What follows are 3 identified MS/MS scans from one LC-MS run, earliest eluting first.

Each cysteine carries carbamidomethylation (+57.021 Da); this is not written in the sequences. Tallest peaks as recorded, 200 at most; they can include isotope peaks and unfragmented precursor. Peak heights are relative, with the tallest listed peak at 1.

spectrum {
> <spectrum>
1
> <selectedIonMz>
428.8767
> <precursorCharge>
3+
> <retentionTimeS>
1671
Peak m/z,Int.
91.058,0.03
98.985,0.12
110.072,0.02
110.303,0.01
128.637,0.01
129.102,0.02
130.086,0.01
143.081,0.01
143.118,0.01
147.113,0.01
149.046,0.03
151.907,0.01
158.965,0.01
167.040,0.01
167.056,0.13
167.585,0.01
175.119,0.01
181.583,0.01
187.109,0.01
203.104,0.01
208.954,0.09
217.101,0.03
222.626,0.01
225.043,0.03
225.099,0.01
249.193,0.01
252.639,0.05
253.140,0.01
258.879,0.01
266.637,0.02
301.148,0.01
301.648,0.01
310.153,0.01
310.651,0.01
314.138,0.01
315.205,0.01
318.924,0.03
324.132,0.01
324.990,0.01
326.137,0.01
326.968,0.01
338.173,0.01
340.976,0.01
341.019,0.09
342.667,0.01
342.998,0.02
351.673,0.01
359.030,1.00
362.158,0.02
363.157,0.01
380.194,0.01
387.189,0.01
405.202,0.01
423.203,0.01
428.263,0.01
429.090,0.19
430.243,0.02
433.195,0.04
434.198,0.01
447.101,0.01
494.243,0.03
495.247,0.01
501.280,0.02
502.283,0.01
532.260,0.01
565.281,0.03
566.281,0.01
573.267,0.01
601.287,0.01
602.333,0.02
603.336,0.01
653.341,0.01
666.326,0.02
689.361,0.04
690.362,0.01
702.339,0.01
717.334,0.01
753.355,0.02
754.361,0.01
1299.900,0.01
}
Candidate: HSHAVSTAAM[Oxidation]TR
Chance of being right: 90%
Intensity explained: 18%; Protein: Host cell factor 1 (HCFC1, P51610); Location: 1233-1244
Fragment assignments: 110.072 [H immonium], 175.119 [y1], 181.583 [b3++], 203.104 [y3-H2O++], 217.101 [b4++], 225.099 [b2], 266.637 [b5++], 301.148 [b6-H2O++], 301.648 [b6-H2O++ 13C], 310.153 [b6++], 351.673 [b7-H2O++], 362.158 [b3], 387.189 [b8-H2O++], 405.202 [a4], 423.203 [y3], 430.243 [y4-CH4SO], 433.195 [b4], 434.198 [b4 13C], 494.243 [y4], 495.247 [y4 13C], 501.280 [y5-CH4SO], 502.283 [y5-CH4SO 13C], 532.260 [b5], 565.281 [y5], 566.281 [y5 13C], 601.287 [b6-H2O], 666.326 [y6], 689.361 [y7-CH4SO], 690.362 [y7-CH4SO 13C], 702.339 [b7-H2O], 753.355 [y7], 754.361 [y7 13C]

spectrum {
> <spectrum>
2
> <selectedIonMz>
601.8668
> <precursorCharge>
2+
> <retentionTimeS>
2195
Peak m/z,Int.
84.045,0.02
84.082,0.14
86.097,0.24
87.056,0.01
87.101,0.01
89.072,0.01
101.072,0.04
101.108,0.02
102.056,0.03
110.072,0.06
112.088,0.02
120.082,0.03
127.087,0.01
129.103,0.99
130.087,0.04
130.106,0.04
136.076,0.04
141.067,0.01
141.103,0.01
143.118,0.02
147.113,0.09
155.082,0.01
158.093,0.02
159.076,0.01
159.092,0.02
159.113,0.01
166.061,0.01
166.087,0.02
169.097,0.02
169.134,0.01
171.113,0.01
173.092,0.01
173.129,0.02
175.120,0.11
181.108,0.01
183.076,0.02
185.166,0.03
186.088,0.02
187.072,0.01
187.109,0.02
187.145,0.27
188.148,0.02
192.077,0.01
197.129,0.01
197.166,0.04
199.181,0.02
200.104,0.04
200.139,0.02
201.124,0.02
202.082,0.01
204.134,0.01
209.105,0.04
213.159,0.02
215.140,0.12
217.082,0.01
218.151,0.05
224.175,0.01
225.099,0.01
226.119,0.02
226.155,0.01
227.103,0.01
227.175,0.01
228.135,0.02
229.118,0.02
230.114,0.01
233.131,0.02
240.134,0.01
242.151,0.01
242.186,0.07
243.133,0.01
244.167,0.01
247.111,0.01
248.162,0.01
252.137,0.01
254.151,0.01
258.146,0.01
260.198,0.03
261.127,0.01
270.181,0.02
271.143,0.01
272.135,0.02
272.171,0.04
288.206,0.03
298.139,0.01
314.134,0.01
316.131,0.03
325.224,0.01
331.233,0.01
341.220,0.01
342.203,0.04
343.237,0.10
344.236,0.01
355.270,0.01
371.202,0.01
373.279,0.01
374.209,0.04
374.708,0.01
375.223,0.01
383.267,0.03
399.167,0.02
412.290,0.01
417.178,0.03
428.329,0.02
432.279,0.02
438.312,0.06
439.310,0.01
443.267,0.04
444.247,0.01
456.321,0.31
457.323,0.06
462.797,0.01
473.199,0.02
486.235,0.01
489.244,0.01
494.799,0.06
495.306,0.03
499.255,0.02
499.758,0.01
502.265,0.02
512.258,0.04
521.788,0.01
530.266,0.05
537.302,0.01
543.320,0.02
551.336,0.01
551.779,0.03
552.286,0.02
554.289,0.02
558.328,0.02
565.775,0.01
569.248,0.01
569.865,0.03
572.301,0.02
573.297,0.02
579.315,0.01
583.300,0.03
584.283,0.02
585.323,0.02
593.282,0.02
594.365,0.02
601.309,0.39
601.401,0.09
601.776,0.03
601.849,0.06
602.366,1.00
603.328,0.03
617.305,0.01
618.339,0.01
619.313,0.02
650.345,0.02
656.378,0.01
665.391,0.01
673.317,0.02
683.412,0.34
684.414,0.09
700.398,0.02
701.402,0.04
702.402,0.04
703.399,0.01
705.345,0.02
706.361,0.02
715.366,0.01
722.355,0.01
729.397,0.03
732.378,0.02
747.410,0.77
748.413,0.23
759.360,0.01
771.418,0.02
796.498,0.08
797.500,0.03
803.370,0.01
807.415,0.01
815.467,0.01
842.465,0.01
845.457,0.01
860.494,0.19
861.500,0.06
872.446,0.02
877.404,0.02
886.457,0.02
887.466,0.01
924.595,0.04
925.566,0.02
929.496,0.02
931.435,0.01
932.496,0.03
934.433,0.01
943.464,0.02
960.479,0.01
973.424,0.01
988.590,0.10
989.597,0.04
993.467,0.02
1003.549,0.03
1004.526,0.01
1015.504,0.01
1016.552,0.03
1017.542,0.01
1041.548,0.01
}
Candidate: TLKIPAM[Oxidation]TIAK
Chance of being right: 99%
Intensity explained: 54%; Protein: 60 kDa heat shock protein, mitochondrial (HSPD1, P10809); Location: 471-481
Fragment assignments: 84.082 [K-NH3 immonium], 86.097 [L/I immonium], 87.101 [L/I immonium 13C], 101.108 [K immonium], 129.103 [y1-H2O], 130.087 [y1-NH3], 130.106 [y1-H2O 13C], 141.103 [internal-PA-CO], 147.113 [y1], 169.097 [internal-PA], 187.145 [a2], 188.148 [a2 13C], 197.129 [b2-H2O], 200.139 [y2-H2O], 201.124 [y2-NH3], 215.140 [b2], 218.151 [y2], 242.186 [internal-LK], 316.131 [internal-PAM[Oxidation]], 325.224 [b3-H2O], 331.233 [y3], 343.237 [b3], 355.270 [internal-LKI], 374.209 [y7++], 374.708 [y7++ 13C], 417.178 [internal-PAM[Oxidation]T], 432.279 [y4], 438.312 [b4-H2O], 456.321 [b4], 457.323 [b4 13C], 462.797 [y9-CH4SO++], 494.799 [y9++], 530.266 [internal-PAM[Oxidation]TI], 551.336 [y10++], 569.865 [p-CH4SO++], 579.315 [y5], 683.412 [y7-CH4SO], 684.414 [y7-CH4SO 13C], 729.397 [y7-H2O], 747.410 [y7], 748.413 [y7 13C], 796.498 [y8-CH4SO], 797.500 [y8-CH4SO 13C], 860.494 [y8], 861.500 [y8 13C], 924.595 [y9-CH4SO], 988.590 [y9], 989.597 [y9 13C]

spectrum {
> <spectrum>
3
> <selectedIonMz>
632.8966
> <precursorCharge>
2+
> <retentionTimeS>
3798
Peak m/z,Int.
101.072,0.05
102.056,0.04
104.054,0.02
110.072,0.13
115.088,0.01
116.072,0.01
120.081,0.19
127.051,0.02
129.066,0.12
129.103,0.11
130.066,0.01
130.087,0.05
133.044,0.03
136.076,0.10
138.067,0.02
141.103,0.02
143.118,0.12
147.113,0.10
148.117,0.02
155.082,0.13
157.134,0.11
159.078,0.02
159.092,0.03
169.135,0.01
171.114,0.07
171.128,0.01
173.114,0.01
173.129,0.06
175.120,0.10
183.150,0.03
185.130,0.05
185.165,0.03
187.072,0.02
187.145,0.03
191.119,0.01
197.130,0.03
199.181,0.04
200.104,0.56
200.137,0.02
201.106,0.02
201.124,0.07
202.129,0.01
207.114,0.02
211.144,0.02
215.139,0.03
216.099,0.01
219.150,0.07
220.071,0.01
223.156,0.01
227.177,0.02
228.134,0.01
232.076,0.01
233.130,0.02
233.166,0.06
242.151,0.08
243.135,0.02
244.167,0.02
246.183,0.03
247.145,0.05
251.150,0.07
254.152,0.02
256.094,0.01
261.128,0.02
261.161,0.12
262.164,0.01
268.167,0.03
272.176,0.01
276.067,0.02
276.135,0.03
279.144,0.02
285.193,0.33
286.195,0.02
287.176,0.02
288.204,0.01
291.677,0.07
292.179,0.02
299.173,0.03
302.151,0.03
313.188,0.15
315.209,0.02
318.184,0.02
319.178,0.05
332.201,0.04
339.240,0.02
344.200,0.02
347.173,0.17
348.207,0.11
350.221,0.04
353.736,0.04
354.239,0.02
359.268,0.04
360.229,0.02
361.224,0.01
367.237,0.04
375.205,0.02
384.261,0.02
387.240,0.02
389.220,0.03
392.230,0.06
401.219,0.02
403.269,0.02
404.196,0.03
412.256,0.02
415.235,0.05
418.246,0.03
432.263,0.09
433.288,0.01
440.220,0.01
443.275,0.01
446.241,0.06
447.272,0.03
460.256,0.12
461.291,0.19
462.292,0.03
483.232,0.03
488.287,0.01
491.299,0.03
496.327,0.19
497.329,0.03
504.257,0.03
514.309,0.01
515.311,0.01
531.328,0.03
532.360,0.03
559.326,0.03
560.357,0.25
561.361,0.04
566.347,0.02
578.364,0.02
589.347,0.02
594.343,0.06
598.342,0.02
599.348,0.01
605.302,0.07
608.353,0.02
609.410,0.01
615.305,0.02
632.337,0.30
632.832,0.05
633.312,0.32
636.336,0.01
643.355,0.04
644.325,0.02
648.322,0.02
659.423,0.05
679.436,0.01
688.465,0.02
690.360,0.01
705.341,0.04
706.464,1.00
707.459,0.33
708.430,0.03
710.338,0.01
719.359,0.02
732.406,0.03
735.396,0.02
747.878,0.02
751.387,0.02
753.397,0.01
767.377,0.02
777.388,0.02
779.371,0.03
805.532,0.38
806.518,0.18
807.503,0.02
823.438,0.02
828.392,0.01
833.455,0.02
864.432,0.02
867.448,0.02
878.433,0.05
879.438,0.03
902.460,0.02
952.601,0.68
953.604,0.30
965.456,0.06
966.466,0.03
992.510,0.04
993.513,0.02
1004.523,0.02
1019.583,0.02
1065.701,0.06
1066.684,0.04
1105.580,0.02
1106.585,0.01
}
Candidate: AGAIFVPIHLVK
Chance of being right: 99%
Intensity explained: 57%; Protein: Uncharacterized protein C15orf39 (C15orf39, Q6ZRI6); Location: 839-850
Fragment assignments: 101.072 [a2], 110.072 [H immonium], 120.081 [F immonium], 129.066 [b2], 129.103 [y1-H2O], 130.087 [y1-NH3], 147.113 [y1], 148.117 [y1 13C], 157.134 [internal-AI-CO], 169.135 [internal-VP-CO], 183.150 [internal-PI-CO], 185.130 [internal-AI], 197.130 [internal-VP], 200.104 [b3], 201.106 [b3 13C], 211.144 [internal-PI], 219.150 [internal-FV-CO], 223.156 [internal-IH-CO], 233.166 [internal-IF-CO], 242.151 [internal-GAI], 246.183 [y2], 247.145 [internal-FV], 251.150 [internal-IH], 261.161 [internal-IF], 262.164 [internal-IF 13C], 285.193 [a4], 286.195 [a4 13C], 313.188 [b4], 332.201 [internal-AIF], 344.200 [internal-FVP], 348.207 [internal-PIH], 350.221 [internal-HLV], 353.736 [y6++], 354.239 [y6++ 13C], 359.268 [y3], 360.229 [internal-IFV], 389.220 [internal-GAIF], 403.269 [y7++], 432.263 [a5], 447.272 [internal-VPIH], 460.256 [b5], 461.291 [internal-PIHL], 462.292 [internal-PIHL 13C], 496.327 [y4], 497.329 [y4 13C], 531.328 [a6], 559.326 [b6], 560.357 [y10-NH3++], 609.410 [y5], 706.464 [y6], 805.532 [y7], 952.601 [y8], 953.604 [y8 13C]

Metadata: Sample origin: Homo sapiens. The study asks how tyrosine phosphorylation of RIPK1 regulates TNF-induced cell death and inflammation. For the proteomics part, Flag-tagged human RIPK1 was overexpressed in HEK293T cells and immunoprecipitated to identify associated proteins, including candidate kinases, by LC-MS/MS of excised gel bands. The sample: strain: HEK293T; material: cells; genotype: overexpression of Flag-tagged human RIPK1; treatment: anti-Flag pull-down of Flag-RIPK1; extract: anti-Flag immunoprecipitate, in-gel tryptic digest. Enzyme: trypsin. Acquired on Orbitrap Fusion with HCD.